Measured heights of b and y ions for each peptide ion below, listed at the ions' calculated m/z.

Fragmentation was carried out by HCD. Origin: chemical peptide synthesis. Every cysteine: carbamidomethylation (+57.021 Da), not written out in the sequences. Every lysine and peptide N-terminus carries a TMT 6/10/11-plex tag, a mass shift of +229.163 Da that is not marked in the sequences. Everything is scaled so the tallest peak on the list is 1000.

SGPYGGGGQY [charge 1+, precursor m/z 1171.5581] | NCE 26
1) 317.2022 120 "b1"
2) 374.2237 140 "b2"
3) 471.2765 50 "b3"
4) 481.2041 20 "y5"
5) 538.2256 60 "y6"
6) 634.3398 620 "b4"
7) 691.3613 360 "b5"
8) 701.2889 20 "y7"
9) 748.3827 370 "b6"
10) 798.3417 290 "y8"
11) 805.4042 340 "b7"
12) 855.3632 580 "y9"
13) 862.4257 340 "b8"
14) 990.4843 1000 "b9"

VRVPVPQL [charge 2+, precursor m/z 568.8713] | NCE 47
1) 132.1019 150 "y1"
2) 260.1605 300 "y2"
3) 329.2386 425 "b1"
4) 341.2341 1000 "b4^2"
5) 357.2133 800 "y3"
6) 390.7683 325 "b5^2"
7) 439.2947 350 "b6^2"
8) 456.2816 25 "y4"
9) 485.3397 725 "b2"
10) 503.3240 50 "b7^2"
11) 553.3344 25 "y5"
12) 584.4081 200 "b3"
13) 681.4609 200 "b4"
14) 780.5293 325 "b5"
15) 808.5040 25 "y7"

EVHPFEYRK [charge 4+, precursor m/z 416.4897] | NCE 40
1) 266.6920 10 "y2^2"
2) 298.1737 30 "b3^2"
3) 348.2237 230 "y3^2"
4) 359.2128 1000 "b1"
5) 376.2757 350 "y1"
6) 412.7450 40 "y4^2"
7) 458.2812 510 "b2"
8) 486.2792 280 "y5^2"
9) 534.8056 200 "y6^2"
10) 595.3401 120 "b3"
11) 603.3351 10 "y7^2"
12) 692.3929 20 "b4"

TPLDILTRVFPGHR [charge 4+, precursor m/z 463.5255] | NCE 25
1) 175.1190 50 "y1"
2) 233.6297 120 "y4^2"
3) 312.1779 20 "y2"
4) 331.2179 280 "b1"
5) 361.5454 30 "y9^3"
6) 369.1993 60 "y3"
7) 399.2401 50 "y10^3"
8) 428.2707 30 "b2"
9) 434.7487 20 "y7^2"
10) 466.2521 230 "y4"
11) 485.2725 390 "y8^2"
12) 541.3547 140 "b3"
13) 541.8145 820 "y9^2"
14) 570.3529 50 "b8^2"
15) 598.3566 330 "y10^2"
16) 613.3205 20 "y5"
17) 619.8871 160 "b9^2"
18) 655.8701 650 "y11^2"
19) 656.3817 1000 "b4"
20) 693.4213 110 "b10^2"
21) 712.4120 30 "y12^2"
22) 769.4657 110 "b5"
23) 770.4584 50 "b12^2"